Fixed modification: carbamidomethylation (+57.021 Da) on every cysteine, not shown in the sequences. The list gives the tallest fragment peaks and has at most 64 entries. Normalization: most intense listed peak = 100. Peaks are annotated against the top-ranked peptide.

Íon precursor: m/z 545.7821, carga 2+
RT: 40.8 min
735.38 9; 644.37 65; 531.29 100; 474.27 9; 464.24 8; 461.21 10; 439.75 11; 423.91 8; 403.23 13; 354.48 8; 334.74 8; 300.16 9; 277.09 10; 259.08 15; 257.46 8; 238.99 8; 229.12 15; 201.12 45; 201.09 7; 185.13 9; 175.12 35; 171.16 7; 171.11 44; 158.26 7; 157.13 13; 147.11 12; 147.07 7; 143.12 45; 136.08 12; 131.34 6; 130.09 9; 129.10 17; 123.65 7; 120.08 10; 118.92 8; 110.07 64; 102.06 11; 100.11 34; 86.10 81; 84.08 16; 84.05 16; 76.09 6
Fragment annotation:
y(1)	175.12
y(3)	403.23
y(4)	474.27
y(5)	531.29
y(6)	644.37
b(2)	171.11
b(3)	300.16
a(2)	143.12
internal AI-CO	157.13
internal AI	185.13
internal AE	201.09
internal ID-CO	201.12
internal ID	229.12
internal EM(ox)-H2O	259.08
internal EM(ox)	277.09
internal AEM(ox)L	461.21
E-H2O immonium	84.05
L/I immonium	86.10
E immonium	102.06
What it could be:
1. VAEM(ox)LGAIDR - 0.99
Monoisotopic mass: 1089.5488 Da
Precursor mass error: +0.7 ppm
Bond coverage: 7 of 9
Observed mass: 1089.550 Da
Order taken from the database: V1-A2, I8-D9

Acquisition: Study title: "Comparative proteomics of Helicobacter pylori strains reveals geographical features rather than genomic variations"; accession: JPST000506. Sample conditions: organism: Helicobacter pylori. The digesting enzyme was trypsin.